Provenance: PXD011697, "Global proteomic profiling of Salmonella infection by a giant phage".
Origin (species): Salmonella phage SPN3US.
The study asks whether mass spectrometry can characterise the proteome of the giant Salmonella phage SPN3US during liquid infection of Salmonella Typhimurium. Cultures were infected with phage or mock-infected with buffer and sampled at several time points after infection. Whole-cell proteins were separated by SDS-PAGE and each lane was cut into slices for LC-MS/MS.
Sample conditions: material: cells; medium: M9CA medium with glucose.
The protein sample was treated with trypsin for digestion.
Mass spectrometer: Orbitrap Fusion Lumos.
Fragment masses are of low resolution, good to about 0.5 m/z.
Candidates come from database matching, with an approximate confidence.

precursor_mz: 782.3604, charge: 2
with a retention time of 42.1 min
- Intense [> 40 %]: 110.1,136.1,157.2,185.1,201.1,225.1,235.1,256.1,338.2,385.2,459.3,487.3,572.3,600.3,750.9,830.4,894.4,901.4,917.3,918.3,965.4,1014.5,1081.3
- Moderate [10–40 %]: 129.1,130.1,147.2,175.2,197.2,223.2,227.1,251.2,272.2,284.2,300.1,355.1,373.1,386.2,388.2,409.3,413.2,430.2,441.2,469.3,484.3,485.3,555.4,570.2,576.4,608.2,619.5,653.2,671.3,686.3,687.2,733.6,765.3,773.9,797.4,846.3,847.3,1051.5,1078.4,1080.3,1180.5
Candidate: ALAEVYAC[+57.0215]SDAHEK
Confidence: very strong
Modifications: carbamidomethylation on C8; Calculated monoisotopic mass: 1562.7035 Da; Precursor error: +1.8 ppm; Intensity explained: 31%; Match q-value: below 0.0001; Neutral mass: 1562.706 Da; Order not fixed by the main ion series: A1-L2, V5-Y6, D10-A11, H12-E13
Peaks accounted for: 110.1 imm H | 129.1 y1-H2O | 136.1 imm Y | 147.2 y1 | 157.2 a2 | 185.1 b2 | 256.1 b3 | 385.2 b4 | 413.2 y3 | 459.3 y8++ | 484.3 b5 or y4 | 686.3 y6 | 846.3 y7 | 917.3 y8 | 965.4 b9 | 1080.3 y9 or b10